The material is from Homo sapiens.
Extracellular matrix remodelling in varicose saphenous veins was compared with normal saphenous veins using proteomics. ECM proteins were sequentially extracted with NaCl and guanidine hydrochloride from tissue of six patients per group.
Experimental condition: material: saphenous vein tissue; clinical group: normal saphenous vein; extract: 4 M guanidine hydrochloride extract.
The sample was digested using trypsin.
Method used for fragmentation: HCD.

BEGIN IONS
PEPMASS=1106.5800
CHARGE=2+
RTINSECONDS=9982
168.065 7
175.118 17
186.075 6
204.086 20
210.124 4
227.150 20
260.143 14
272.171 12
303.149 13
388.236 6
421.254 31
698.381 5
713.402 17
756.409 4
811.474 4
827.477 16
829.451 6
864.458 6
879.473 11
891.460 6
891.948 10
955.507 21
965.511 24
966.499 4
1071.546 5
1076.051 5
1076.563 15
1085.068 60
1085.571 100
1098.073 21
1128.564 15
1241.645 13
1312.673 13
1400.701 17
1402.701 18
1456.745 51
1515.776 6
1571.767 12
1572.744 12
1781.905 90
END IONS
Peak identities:
mz,ion
175.12,y1 +R
421.25,y3 +FV
864.46,y8
965.51,y9 +T
1128.56,y10 +Y
1241.65,y11 +L
1312.67,y12 +A
1456.75,y14 +GS
1571.77,y15 +D
1781.91,y17 +PL
891.46,y17++
955.51,y18++ +K
303.15,b2 +(carb)-KM
756.41,b6
1098.07,precursor-NH3++
260.14,int MK
Proposed sequence: (carb)-KMKPLDGSALYTGSALDFVR (high)
Chemical formula: C98H158N26O30S; Calculated mass: 2211.1358 Da; Precursor mass error: +4.4 ppm; Share of listed intensity explained: 47%; Species: Homo sapiens; Residues the ladder does not order: K1-M2, P4-L5, G7-S8, G13-D17, F18-V19